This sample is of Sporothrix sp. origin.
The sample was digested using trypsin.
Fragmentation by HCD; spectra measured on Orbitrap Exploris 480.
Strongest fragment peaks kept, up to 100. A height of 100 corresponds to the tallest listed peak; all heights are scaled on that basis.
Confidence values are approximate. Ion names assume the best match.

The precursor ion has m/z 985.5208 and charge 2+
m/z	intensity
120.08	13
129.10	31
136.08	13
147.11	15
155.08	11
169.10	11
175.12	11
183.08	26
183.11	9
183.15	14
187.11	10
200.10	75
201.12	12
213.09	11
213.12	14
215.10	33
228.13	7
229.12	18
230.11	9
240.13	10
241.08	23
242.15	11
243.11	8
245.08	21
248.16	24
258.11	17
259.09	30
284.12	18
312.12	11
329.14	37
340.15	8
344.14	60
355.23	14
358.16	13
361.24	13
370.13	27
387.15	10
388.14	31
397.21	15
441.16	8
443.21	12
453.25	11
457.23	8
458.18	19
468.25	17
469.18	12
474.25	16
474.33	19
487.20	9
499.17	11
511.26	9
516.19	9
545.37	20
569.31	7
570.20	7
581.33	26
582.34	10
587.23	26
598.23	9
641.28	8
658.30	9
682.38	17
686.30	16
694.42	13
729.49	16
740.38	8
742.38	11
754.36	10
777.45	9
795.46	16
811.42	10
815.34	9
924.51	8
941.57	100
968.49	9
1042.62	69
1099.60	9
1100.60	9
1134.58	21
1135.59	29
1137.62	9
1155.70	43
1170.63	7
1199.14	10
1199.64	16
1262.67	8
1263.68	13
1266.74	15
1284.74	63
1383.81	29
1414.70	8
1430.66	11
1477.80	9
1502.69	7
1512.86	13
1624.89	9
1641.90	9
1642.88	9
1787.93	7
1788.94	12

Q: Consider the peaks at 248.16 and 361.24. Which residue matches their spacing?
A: gap=113.08; residue=leucine or isoleucine (L/I); residue mass=113.08

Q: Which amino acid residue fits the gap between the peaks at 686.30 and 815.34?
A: With a residue mass of 129.04, glutamate (E) matches the gap of 129.04.

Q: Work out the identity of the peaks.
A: y1-H2O at 129.10, y1 at 147.11, b2-NH3 at 183.08, b2 at 200.10, internal-EV-CO at 201.12, internal-PD at 213.09, internal-EV at 229.12, internal-QE-CO at 230.11, internal-EE-H2O at 241.08, y2 at 248.16, internal-QE at 258.11, internal-EE at 259.09, internal-PDA at 284.12, b3-NH3 at 312.12, b3 at 329.14, internal-EEV-H2O at 340.15, internal-EEV at 358.16, y3 at 361.24, internal-EEE-H2O at 370.13, internal-QEE at 387.15, internal-EEE at 388.14, internal-PDAL at 397.21, b4-NH3 at 441.16, b4 at 458.18, internal-PDALA at 468.25, y4 at 474.33, internal-QEEE at 516.19, y5 at 545.37, b5-NH3 at 570.20, internal-PDALAL at 581.33, b5 at 587.23, a6 at 658.30, b6 at 686.30, y7 at 729.49, b7 at 815.34, y9 at 941.57, y10 at 1042.62, y11 at 1155.70, y12-H2O at 1266.74, y12 at 1284.74, y13 at 1383.81, y14 at 1512.86, y15 at 1641.90

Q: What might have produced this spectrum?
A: AQEEEVELTPDALALLTK
How sure: high
Other contenders: -
Another precursor seems to contribute: VDEVLGPINQVYFTIKPSEGIQAASFK [z=3] - b2 at 215.10, b3 at 344.14, b4 at 443.21, y11 at 1134.58, y12 at 1262.67